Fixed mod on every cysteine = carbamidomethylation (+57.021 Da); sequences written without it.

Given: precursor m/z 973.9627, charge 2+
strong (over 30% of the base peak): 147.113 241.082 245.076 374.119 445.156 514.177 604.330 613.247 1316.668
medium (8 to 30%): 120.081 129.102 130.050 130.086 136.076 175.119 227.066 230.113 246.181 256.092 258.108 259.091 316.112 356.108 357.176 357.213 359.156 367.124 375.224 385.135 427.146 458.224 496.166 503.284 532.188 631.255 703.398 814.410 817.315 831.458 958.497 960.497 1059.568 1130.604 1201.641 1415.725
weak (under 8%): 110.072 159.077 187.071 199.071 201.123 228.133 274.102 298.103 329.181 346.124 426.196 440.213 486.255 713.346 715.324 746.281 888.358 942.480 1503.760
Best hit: [+42.0106]-SEDASVDAAVEQVTQEVK, confident
Modifications: acetylation on the N-terminus; Molecular formula: C80H131N21O35; Calculated mass: 1945.9116 Da; Matched intensity: 87%; Bond coverage: 17 of 17; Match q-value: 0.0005; Residues the ladder does not order: none
What each peak is: 147.113 = y1 +K | 246.181 = y2 +V | 375.224 = y3 +E | 503.284 = y4 +Q | 604.330 = y5 +T | 703.398 = y6 +V | 831.458 = y7 +Q | 960.497 = y8 +E | 1059.568 = y9 +V | 1130.604 = y10 +A | 1201.641 = y11 +A | 1316.668 = y12 +D | 1415.725 = y13 +V | 130.050 = b1 +[+42.0106]-S | 259.091 = b2 +E | 374.119 = b3 +D | 445.156 = b4 +A | 532.188 = b5 +S | 631.255 = b6 +V | 746.281 = b7 +D | 817.315 = b8 +A | 888.358 = b9 +A | 129.102 = y1-H2O | 130.086 = y1-NH3 | 357.213 = y3-H2O | 486.255 = y4-NH3 | 942.480 = y8-H2O | 241.082 = b2-H2O | 356.108 = b3-H2O | 427.146 = b4-H2O | 514.177 = b5-H2O | 613.247 = b6-H2O | 346.124 = a3 | 159.077 = int(AS) | 187.071 = int(DA) | 201.123 = int(VT) | 227.066 = int(ED-H2O) | 228.133 = int(QV) | 230.113 = int(TQ) | 245.076 = int(ED) | 256.092 = int(DAS-H2O) | 258.108 = int(EQ) | 274.102 = int(DAS) | 298.103 = int(EDA-H2O) | 316.112 = int(EDA) | 329.181 = int(QVT) | 357.176 = int(VEQ) | 359.156 = int(TQE) | 458.224 = int(EQVT)

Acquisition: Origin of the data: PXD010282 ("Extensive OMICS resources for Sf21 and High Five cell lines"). The study's record names Spodoptera frugiperda and Trichoplusia ni. Sample details: strain: Sf21; material: cells; extract: tryptic peptides, high pH reversed-phase prefractionated; method: MaxQuant Andromeda peak list, HCD FTMS. Proteins were cut into peptides with trypsin. These are deconvoluted peaks, so an ion of higher charge, the precursor included, can appear at its 1+ m/z.